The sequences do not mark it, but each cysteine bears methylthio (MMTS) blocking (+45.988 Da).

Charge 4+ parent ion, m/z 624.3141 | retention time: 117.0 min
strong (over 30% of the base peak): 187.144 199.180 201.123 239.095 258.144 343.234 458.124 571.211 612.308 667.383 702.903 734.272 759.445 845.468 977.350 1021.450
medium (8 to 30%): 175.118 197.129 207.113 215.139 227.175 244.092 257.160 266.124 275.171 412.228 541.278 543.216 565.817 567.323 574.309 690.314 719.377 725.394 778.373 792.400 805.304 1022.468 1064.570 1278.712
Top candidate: NCHGLYAGDIALRPEILAEHQK
Confidence: confident
Modifications: only the fixed ones
Formula: C108H172N32O32S2
Monoisotopic mass: 2493.2257 Da
Precursor error: +0.6 ppm
Matched intensity: 63%
Bond coverage: 13 of 21
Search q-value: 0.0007
From protein: Fructose-bisphosphate aldolase (FBA1, P14540)
Protein positions: 225-246
Species: Saccharomyces cerevisiae
Order not shown by the fragments: N1-G4, G8-D9, L12-R13, P14-I16, Q21-K22
Fragment annotation: y12^2+ 702.903, b9 977.350, int. IL-CO 199.180, y5 612.308, b5 571.211, y11^2+ 667.383, b6 734.272, y15^2+ 845.468, y13^2+ 759.445, b4 458.124, y2-NH3 258.144, int. AGD 244.092, y3 412.228, y6 725.394, a5 543.216, y2-H2O 257.160, int. IL 227.175, y2 275.171, b7 805.304, y4 541.278, y9 1064.570, int. HQ 266.124

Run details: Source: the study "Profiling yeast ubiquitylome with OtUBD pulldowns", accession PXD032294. The sample is from Saccharomyces cerevisiae. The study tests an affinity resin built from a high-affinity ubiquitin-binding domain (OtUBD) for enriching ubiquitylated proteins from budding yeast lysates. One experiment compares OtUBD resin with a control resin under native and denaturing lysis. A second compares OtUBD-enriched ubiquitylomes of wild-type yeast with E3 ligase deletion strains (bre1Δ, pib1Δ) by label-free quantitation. The proteins underwent trypsin digestion. Mass spectrometer used: Q Exactive.